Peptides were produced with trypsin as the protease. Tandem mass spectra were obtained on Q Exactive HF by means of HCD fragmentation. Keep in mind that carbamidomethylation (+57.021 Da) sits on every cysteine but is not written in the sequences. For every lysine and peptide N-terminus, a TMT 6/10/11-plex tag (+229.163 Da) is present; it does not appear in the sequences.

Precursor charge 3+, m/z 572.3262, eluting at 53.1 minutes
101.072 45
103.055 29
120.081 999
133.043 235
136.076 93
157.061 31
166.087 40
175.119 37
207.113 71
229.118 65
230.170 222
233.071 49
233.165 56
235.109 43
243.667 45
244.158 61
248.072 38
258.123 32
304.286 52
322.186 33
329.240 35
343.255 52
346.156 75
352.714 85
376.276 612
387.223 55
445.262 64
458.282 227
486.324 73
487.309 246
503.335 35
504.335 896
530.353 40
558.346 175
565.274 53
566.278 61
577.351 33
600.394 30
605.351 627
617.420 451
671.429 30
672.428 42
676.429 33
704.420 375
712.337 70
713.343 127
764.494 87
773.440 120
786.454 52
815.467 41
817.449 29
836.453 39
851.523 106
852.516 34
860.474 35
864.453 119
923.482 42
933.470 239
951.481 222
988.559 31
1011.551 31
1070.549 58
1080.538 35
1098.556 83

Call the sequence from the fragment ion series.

With a charge of 3+, the precursor at m/z 572.3262 amounts to 1713.957 Da as a neutral molecule.

y series read C-terminus first; origin at water plus a proton (19.018):
y1 376.276: +357.258 = K(+229.16)
y2 504.335: +128.059 = Q
y3 617.420: +113.085 = L/I
y4 764.494: +147.074 = F
y5 851.523: +87.029 = S
y6 1011.551: +160.028 = C(+57.02)
Between the last y ion and the whole peptide (MH+): 703.41 = a gap, left open

b-ion series, N-terminus onward, starting at 1.007 (a proton):
b1 343.255: +342.248 = L/I with the terminal +229.16
b2 458.282: +115.027 = D
b3 605.351: +147.069 = F
b4 704.420: +99.069 = V
b5 864.453: +160.033 = C(+57.02)
b6 951.481: +87.028 = S
b7 1098.556: +147.075 = F
MH+ minus water minus the last b ion: 598.40 = a gap, left open

Match = LDFVCSFLQK, mass (calc.) = 1713.953 Da. The steps do not tell L from I, so the letters chosen there are not shown by the ladders.

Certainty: confident, 99%
Fragment matches: immonium F 120.081; y2 504.335; b3 605.351; y1 376.276; y3 617.420; b4 704.420; y2-NH3 487.309; b6-H2O 933.470; immonium C(cam) 133.043; b2 458.282; b6 951.481; tag ion 230.170; b5 864.453; y5 851.523; y4 764.494; b7 1098.556; y2-H2O 486.324; int SF-CO 207.113; y2-NH3²⁺ 244.158; b1 343.255; immonium Q 101.072; int SF 235.109; a6 923.482; a5 836.453; int CS 248.072; b7-H2O 1080.538; a4 676.429; a3 577.351; y6 1011.551; y3-NH3 600.394